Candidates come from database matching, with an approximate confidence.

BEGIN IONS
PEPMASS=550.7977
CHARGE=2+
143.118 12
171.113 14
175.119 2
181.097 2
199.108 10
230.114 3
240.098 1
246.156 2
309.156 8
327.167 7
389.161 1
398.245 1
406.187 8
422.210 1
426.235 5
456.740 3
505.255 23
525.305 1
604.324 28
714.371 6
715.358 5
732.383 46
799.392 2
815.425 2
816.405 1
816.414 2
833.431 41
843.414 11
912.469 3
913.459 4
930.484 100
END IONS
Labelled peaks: 930.484 [y8]; 732.383 [y6]; 833.431 [y7]; 604.324 [y5]; 505.255 [y4]; 171.113 [b2]; 143.118 [a2]; 199.108 [internal PT]; 406.187 [y3]; 309.156 [internal PTQ-H2O]; 327.167 [internal PTQ]; 426.235 [internal VPTQ]; 715.358 [y6-NH3]; 913.459 [y8-NH3]; 456.740 [y8-H2O++]; 230.114 [internal TQ]; 912.469 [y8-H2O]; 815.425 [y7-H2O]; 181.097 [internal PT-H2O]; 175.119 [y1]; 246.156 [y2]; 816.405 [y7-NH3]; 525.305 [internal PTQVV]; 389.161 [y3-NH3]
First choice: AVPTQVVC[Carbamidomethyl]AR, very strong
Modified residues: carbamidomethylation on C8 | Theoretical neutral mass: 1099.5808 Da | Explained intensity: 93% | Bonds covered: 8 of 9 | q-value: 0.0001 | Precursor neutral mass: 1099.581 Da

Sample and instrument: The study's record names Spodoptera frugiperda and Trichoplusia ni. The proteins had been digested by trypsin. The peak lists were processed by MaxQuant, which moves fragments of known charge to their 1+ m/z.